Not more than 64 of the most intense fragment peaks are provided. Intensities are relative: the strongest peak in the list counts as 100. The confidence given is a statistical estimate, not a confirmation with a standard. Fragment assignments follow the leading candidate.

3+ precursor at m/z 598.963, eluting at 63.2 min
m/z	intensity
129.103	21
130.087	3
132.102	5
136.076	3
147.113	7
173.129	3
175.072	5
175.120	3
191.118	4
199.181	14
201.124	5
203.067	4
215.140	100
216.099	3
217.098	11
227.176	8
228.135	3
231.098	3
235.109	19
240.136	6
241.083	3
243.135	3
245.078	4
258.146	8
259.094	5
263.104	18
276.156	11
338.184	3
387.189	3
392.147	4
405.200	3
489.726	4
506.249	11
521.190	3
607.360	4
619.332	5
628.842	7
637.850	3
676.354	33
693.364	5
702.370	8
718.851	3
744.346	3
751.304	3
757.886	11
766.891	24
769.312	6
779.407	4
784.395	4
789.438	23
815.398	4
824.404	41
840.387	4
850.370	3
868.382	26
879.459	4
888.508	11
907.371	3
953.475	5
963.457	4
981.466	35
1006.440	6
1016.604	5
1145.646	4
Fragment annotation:
- 147.113: y1 +K
- 276.156: y2 +E
- 405.200: y3 +E
- 506.249: y4 +T
- 619.332: y5 +L
- 676.354: y6 +G
- 789.438: y7 +I
- 888.508: y8 +V
- 1016.604: y9 +K
- 1145.646: y10 +E
- 637.850: y11++ +E
- 702.370: y12++ +E
- 766.891: y13++ +E
- 824.404: y14++ +D
- 263.104: b2 +FD
- 392.147: b3 +E
- 521.190: b4 +E
- 907.371: b7 +EEK
- 1006.440: b8 +V
- 129.103: y1-H2O
- 130.087: y1-NH3
- 258.146: y2-H2O
- 387.189: y3-H2O
- 628.842: y11-H2O++
- 693.364: y12-H2O++
- 757.886: y13-H2O++
- 815.398: y14-H2O++
- 235.109: a2
- 215.140: internal LT
- 231.098: internal TE
- 241.083: internal EE-H2O
- 245.078: internal DE
- 259.094: internal EE
Candidate: FDEEEEKVIGLTEEK (high)
Modifications: none
Elemental formula: C78H123N17O31
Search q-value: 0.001
Order taken from the database: none

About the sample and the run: The sample was digested using trypsin. MS/MS on Q Exactive, fragmentation by HCD.